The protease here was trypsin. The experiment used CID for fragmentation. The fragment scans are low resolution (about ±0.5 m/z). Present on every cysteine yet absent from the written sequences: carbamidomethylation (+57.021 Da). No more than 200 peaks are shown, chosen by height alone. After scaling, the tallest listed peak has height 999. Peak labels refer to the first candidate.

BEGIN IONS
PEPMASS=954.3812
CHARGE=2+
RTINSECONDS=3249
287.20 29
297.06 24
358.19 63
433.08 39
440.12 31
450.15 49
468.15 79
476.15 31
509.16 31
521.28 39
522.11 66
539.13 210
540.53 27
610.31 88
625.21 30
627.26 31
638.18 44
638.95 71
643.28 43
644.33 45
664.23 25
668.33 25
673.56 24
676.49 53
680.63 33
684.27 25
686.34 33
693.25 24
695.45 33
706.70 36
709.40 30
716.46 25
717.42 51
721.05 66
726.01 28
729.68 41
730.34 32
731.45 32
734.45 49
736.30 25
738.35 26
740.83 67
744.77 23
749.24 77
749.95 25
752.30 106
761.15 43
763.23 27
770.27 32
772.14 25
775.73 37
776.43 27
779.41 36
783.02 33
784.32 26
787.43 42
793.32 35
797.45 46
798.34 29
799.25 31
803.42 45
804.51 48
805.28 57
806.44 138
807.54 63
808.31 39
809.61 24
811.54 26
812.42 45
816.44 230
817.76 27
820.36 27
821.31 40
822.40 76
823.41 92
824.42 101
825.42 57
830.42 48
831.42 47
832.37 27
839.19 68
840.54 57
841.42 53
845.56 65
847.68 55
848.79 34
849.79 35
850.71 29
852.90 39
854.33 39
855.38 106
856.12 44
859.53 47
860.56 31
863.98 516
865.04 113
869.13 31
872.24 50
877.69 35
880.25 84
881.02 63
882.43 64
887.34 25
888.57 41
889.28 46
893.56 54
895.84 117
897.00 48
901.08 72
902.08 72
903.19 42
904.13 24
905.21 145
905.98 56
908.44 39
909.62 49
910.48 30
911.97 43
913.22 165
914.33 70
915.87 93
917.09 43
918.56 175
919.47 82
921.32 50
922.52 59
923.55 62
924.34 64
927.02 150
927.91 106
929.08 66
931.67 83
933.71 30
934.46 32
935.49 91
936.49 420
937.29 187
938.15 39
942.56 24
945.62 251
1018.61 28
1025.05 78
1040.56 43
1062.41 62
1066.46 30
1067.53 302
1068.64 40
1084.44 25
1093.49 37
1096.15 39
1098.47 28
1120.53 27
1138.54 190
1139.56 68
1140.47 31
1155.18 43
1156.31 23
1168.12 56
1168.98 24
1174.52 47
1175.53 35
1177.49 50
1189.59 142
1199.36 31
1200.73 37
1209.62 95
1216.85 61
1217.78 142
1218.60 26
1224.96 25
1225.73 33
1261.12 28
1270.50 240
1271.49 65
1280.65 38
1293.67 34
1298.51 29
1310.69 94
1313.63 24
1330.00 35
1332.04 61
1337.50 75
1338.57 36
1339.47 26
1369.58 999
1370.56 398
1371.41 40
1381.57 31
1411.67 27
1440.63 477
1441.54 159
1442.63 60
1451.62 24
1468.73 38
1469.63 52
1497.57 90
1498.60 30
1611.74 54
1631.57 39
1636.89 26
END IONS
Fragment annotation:
y2	297.06
y4	468.15
y5	539.13
y7	709.40
y11	1177.49
y12	1337.50
y14++	816.44
b8	1098.47
b10	1270.50
b11	1369.58
b12	1440.63
b13	1497.57
b14	1611.74
b14++	806.44
b15++ or y15-H2O++	863.98
parent-H2O++	945.62
b10 13C	1271.49
y12 13C	1338.57
b11 13C	1370.56
b12 13C	1441.54
b13 13C	1498.60
Hits:
#1 YLYMCDDHTAVAGNDY, 0.99
Molecular formula: C82H114N20O29S2
Precursor error: -1.2 ppm
Explained intensity: 30%
Bond coverage: 10 of 15